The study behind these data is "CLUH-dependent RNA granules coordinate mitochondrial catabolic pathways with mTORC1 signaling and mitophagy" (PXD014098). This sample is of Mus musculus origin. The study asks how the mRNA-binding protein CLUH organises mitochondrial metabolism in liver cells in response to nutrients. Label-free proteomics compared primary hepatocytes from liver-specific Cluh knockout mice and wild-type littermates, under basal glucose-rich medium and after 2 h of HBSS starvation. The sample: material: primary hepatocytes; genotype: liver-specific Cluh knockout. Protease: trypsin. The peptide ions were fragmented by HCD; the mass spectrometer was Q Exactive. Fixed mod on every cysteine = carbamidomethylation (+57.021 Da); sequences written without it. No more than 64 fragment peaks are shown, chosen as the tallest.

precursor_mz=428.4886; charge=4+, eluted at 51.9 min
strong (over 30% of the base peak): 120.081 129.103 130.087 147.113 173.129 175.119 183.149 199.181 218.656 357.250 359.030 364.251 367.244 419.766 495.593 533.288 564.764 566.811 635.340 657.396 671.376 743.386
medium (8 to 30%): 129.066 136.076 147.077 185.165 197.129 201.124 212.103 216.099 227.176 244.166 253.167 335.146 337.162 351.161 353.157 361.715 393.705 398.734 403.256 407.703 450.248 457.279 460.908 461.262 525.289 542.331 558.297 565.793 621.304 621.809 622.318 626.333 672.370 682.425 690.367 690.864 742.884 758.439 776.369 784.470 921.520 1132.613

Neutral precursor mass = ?
Neutral mass: 1709.925 Da; formula: (m/z − 1.00728) × 4.

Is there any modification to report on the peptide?
Yes. Mods: deamidation on Q10.

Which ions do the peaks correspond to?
{"129.103": "y1-H2O", "130.087": "y1-NH3", "147.113": "y1", "199.181": "a2", "227.176": "b2", "335.146": "internal-SQH-H2O", "353.157": "internal-SQH", "357.250": "y3", "461.262": "y8(2+)", "495.593": "y13(3+)", "533.288": "y14(3+)", "542.331": "y5", "558.297": "y10-NH3(2+)", "566.811": "y10(2+)", "635.340": "y11(2+)", "671.376": "y6", "742.884": "y13(2+)", "921.520": "y8", "1132.613": "y10"}

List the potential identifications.
ILSQHPNHLQ(+0.98)GQPIK
Probability: 98%
Next best: none in contention